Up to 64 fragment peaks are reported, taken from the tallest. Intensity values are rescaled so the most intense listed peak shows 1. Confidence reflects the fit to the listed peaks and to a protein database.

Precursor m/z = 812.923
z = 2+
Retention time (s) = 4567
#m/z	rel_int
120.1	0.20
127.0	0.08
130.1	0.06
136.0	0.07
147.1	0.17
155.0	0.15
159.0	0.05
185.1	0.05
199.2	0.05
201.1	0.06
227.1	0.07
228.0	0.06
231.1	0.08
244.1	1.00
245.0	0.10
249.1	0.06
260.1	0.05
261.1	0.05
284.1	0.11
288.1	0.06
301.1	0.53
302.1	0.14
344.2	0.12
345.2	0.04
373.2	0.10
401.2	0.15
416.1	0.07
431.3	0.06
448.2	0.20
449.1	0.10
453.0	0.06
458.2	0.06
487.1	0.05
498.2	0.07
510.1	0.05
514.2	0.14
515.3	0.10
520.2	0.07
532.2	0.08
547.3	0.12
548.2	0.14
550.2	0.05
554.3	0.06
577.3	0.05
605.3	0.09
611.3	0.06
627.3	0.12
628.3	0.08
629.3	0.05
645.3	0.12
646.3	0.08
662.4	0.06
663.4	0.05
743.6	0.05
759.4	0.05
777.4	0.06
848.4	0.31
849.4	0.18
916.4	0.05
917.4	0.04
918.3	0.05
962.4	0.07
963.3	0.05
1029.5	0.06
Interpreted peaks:
244.1	y2
301.1	y3
848.4	y8
448.2	y4
849.4	y8 M+1
147.1	y1
344.2	b3-H2O
645.3	b6-H2O
547.3	y5
284.1	y3-NH3
231.1	b2-H2O
532.2	b5-H2O
962.4	y9
227.1	y2-NH3
130.1	y1-NH3
777.4	b7
249.1	b2
759.4	b7-H2O
663.4	b6
550.2	b5
963.3	y9 M+1
Candidates, best first:
* FTLSTINPGFVFGPQ (confidence 99%)
Mods: none; Molecular formula: C78H113N17O21; Calculated mass: 1623.8297 Da; Backbone bonds with an ion: 9 of 14; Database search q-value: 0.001; Specificity: one end was not made by the enzyme; Order not fixed by the main ion series: F1-T2, L3-T5, P8-F10

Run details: Sample from Saccharomyces cerevisiae. Enzymatic digestion was performed using trypsin. The mass spectrometer used was Orbitrap Fusion, with HCD as the fragmentation method. Fragment tolerance: 0.5 m/z.